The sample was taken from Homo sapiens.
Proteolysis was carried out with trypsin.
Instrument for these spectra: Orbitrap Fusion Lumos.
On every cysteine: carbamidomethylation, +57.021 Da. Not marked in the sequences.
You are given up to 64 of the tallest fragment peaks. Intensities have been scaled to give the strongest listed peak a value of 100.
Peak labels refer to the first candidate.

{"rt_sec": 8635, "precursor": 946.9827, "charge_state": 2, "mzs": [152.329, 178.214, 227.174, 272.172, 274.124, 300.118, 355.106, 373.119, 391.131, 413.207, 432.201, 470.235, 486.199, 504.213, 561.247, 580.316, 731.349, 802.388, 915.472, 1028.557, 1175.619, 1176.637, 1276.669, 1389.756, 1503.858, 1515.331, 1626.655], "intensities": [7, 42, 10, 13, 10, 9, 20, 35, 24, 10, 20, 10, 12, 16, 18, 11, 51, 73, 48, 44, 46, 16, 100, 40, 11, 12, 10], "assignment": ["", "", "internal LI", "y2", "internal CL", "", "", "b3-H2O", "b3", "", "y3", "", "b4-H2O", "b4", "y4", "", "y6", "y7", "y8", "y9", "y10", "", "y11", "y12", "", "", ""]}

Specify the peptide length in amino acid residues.
Residues: 16.

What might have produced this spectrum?
ETCLITFLLAGIECPR
Estimated confidence: high

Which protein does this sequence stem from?
Staphylococcal nuclease domain-containing protein 1 (SND1, Q7KZF4), residues 547 to 562.